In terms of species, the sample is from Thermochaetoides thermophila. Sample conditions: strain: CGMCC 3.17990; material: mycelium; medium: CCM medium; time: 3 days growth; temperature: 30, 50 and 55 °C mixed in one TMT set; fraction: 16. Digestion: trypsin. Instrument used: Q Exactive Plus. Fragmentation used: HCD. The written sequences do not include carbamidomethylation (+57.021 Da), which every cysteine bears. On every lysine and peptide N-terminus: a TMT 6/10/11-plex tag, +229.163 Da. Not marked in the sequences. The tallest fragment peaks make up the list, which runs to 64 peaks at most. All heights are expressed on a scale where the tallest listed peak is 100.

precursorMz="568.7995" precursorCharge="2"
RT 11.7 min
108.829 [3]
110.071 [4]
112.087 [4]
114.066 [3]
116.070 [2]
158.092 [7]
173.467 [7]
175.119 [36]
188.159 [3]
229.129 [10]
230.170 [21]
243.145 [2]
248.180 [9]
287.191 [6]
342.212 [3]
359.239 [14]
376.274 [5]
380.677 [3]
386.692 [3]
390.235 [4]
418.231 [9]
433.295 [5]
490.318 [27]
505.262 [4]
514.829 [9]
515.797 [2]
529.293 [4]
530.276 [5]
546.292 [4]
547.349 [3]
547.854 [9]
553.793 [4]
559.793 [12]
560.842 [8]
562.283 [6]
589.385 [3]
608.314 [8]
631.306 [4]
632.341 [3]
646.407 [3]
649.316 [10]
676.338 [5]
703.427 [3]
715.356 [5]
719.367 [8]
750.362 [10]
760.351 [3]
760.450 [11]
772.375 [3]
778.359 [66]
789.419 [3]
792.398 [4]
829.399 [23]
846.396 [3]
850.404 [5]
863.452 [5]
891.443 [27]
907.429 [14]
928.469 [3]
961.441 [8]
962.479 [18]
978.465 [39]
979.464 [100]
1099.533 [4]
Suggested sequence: DM[Oxidation]NATLAR, fairly confident
Calculated mass: 1135.5858 Da; Intensity explained: 36%; Backbone bonds with an ion: 4 of 7; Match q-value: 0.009; Protein match: F-box domain-containing protein (CTHT_0038520, G0S8L6); Protein positions: 436-443; Organism: Chaetomium thermophilum; Stretches of unproven order: M2-T5
Fragment annotation:
112.087 imm. R-NH3
158.092 y1-NH3
175.119 y1
229.129 y2-NH3
230.170 intact tag
342.212 y3-NH3
359.239 y3
559.793 p-H2O^2
750.362 a5
760.351 b5-H2O
778.359 b5
792.398 y7
863.452 a6
891.443 b6
962.479 b7